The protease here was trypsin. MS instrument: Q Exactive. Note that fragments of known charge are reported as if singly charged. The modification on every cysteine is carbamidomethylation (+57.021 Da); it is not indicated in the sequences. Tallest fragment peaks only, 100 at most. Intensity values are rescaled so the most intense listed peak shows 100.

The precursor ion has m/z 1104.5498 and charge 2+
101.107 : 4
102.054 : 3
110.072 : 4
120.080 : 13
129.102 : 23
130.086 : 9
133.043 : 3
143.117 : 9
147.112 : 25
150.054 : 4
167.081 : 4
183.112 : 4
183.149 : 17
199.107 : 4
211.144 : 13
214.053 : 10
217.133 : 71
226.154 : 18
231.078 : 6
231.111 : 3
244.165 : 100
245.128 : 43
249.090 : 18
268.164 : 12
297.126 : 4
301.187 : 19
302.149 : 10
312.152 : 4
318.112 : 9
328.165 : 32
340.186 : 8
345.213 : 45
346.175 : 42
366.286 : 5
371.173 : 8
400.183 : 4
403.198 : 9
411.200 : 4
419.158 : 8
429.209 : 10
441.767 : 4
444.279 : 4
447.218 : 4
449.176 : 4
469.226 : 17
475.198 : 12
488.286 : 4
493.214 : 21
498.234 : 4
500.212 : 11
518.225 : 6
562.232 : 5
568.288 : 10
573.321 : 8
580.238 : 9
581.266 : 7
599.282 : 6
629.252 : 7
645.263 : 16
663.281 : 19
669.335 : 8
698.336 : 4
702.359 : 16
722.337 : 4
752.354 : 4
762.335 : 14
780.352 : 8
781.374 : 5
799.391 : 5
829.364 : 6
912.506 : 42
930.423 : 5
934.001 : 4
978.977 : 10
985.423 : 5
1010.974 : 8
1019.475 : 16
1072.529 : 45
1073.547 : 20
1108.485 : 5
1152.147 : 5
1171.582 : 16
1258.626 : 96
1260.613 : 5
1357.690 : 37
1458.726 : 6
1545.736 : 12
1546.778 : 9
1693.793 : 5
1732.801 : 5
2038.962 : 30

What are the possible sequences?
GIPFTM[Oxidation]STVSVCPIEEVTPK (very strong)

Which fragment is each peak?
244.165 → y2
1258.626 → y11
345.213 → y3
1072.529 → y9
346.175 → PFT internal
912.506 → y8
1357.690 → y12
328.165 → PFT-18 internal
147.112 → y1
129.102 → y1-18
226.154 → y2-18
469.226 → PIEE internal
1019.475 → b10-18
1171.582 → y10
702.359 → y6
120.080 → imm F
268.164 → b3
500.212 → CPIE internal
143.117 → a2
130.086 → y1-17
580.238 → PFTM[Oxidation]S internal
573.321 → y5
340.186 → PIE internal
371.173 → CPI internal
1010.974 → y18-17(2+)
1458.726 → y13
444.279 → y4
101.107 → imm K
133.043 → imm C(cam)
102.054 → imm E

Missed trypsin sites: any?
None were missed.